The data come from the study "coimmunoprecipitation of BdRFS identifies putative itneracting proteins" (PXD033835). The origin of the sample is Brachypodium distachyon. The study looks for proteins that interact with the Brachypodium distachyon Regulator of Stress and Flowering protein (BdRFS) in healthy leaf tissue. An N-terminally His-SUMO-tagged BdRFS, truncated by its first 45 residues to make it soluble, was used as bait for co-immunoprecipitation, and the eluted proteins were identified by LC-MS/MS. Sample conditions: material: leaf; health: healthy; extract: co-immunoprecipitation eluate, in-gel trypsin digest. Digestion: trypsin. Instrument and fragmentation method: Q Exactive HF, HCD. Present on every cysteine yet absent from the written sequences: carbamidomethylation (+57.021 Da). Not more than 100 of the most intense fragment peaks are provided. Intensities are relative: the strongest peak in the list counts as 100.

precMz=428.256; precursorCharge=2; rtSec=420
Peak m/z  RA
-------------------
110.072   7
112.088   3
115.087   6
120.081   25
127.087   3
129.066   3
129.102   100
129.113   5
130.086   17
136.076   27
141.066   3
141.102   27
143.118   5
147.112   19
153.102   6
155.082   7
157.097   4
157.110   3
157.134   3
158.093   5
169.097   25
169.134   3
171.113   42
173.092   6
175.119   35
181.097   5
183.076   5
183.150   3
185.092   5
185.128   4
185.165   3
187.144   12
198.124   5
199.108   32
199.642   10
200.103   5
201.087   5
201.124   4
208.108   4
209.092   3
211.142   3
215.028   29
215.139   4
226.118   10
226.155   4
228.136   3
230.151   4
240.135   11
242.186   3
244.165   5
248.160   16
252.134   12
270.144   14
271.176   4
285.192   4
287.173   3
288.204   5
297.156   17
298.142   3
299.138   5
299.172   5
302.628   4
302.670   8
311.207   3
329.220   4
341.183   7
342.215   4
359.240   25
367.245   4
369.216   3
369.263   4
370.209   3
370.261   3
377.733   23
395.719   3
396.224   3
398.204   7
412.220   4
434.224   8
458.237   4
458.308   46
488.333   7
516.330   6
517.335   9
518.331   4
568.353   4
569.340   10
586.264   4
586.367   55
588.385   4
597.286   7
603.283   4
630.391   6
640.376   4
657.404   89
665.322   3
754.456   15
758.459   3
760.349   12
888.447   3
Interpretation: TPAQVALR
Confidence: confident, 99%
Molecular formula: C37H66N12O11; Monoisotopic mass: 854.4974 Da; Matched intensity: 50%; Cleavages seen: 7 of 7; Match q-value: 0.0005; Precursor neutral mass: 854.497 Da
Ions assigned:
R-NH3 immonium 112.088
R immonium 129.113
PA-CO internal 141.102
y1-H2O 157.110
AL-CO internal 157.134
y1-NH3 158.093
PA internal 169.097
a2 171.113
y1 175.119
b2-H2O 181.097
AL internal 185.128
b2 199.108
AQ internal 200.103
QV internal 228.136
b3-H2O 252.134
b3 270.144
y2-NH3 271.176
y2 288.204
PAQ internal 297.156
AQV internal 299.172
y3-NH3 342.215
y3 359.240
y7-NH3²⁺ 369.216
a4 370.209
y7²⁺ 377.733
PAQV internal 396.224
b4 398.204
y4 458.308
y5-NH3 569.340
y5 586.367
y6-NH3 640.376
y6 657.404
y7 754.456